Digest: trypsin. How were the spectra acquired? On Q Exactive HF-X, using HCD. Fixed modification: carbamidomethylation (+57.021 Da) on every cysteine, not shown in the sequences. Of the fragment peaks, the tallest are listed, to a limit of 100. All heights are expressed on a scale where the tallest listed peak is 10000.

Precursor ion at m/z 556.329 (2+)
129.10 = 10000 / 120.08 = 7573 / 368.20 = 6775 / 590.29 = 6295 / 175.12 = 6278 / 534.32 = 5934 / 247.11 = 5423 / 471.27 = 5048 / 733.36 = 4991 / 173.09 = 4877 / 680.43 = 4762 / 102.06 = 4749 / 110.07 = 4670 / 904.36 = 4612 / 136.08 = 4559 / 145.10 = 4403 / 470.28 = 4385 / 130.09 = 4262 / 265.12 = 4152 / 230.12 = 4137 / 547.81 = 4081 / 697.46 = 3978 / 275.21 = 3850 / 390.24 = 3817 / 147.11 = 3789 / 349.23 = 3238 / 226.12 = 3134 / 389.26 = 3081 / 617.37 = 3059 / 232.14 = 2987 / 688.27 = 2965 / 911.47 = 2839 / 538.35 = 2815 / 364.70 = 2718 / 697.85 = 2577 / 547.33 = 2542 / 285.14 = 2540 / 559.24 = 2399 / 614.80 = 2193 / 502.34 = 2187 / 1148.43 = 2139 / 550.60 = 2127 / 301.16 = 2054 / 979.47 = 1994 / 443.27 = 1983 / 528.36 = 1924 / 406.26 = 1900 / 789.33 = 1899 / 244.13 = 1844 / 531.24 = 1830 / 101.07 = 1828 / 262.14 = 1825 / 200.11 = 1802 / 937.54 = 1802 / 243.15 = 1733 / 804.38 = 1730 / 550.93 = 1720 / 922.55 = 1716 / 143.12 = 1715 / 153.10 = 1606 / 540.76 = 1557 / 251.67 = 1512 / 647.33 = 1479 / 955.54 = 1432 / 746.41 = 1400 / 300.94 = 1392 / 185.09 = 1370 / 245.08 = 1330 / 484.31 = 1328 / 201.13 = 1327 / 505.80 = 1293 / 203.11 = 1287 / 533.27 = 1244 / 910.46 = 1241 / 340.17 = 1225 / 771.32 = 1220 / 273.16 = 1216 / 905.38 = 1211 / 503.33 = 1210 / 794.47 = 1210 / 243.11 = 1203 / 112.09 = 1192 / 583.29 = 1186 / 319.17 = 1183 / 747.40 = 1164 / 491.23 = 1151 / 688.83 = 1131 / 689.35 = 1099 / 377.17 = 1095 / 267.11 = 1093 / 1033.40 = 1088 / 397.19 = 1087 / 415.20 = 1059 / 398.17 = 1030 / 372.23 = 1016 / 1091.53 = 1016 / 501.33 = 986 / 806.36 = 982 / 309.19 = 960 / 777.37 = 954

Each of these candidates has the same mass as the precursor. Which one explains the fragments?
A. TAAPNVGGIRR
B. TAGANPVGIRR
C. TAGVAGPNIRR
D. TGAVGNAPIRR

Option B, TAGANPVGIRR. b and y ions matched: 6 for A, 11 for B, 5 for C and 3 for D.

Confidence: 0.99
Fragment assignments: 112.09 (Imm-R-NH3) | 145.10 (a2) | 173.09 (b2) | 175.12 (y1) | 230.12 (b3) | 273.16 (a4) | 301.16 (b4) | 349.23 (y6^2) | 397.19 (b5-H2O) | 398.17 (b5-NH3) | 406.26 (y7^2) | 415.20 (b5) | 470.28 (y9^2) | 484.31 (y4-NH3) | 501.33 (y4) | 505.80 (y10^2) | 547.33 (precursor-H2O^2) | 547.81 (precursor-NH3^2) | 680.43 (y6-NH3) | 697.46 (y6) | 794.47 (y7-NH3) | 937.54 (b10)